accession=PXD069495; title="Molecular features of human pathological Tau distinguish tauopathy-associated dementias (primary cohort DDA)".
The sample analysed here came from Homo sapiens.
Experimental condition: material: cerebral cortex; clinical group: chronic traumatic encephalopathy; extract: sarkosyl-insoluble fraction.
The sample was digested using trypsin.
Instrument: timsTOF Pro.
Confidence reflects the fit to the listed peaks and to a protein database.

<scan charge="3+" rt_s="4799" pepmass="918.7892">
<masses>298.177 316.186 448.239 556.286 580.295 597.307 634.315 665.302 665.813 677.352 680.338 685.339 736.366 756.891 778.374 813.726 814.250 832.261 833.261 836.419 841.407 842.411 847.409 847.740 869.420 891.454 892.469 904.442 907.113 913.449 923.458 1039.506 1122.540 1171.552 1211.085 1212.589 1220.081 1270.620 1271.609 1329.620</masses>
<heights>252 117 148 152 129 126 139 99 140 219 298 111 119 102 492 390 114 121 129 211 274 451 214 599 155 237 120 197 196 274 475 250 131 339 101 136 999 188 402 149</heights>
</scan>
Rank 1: LTTPTYGDLNHLVSATM[+31.9898]SGVTTC[+71.0371]LR
Match confidence: 40%
Precursor neutral mass: 2753.346 Da
Fragment assignments:
298.177	b3-H2O
316.186	b3
665.302	y12 2+
677.352	b6
756.891	b14 2+
813.726	y22 3+
847.409	y23 3+
847.740	y23 3+ iso1
1039.506	y19 2+
1171.552	y10
1211.085	y22-H2O 2+
1220.081	y22 2+
1270.620	y23 2+
1329.620	y12